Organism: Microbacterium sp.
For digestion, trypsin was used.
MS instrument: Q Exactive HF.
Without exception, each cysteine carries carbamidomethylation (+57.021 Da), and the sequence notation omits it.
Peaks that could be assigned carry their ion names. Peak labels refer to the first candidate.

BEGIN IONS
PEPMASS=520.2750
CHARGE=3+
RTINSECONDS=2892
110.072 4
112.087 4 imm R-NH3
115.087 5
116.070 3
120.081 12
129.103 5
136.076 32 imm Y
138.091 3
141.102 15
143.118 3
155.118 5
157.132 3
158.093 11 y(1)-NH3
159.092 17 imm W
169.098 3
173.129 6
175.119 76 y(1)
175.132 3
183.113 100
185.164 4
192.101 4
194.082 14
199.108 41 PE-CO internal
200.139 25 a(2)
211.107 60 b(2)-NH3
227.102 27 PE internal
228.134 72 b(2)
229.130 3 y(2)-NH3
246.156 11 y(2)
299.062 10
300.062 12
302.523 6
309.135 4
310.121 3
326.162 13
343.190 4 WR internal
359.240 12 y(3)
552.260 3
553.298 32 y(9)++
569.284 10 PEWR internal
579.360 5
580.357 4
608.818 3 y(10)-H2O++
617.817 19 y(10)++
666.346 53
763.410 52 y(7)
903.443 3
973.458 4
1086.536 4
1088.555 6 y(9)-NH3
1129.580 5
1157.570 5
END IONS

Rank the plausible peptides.
LNPEWRPGSYLAR
Confidence in the match: secure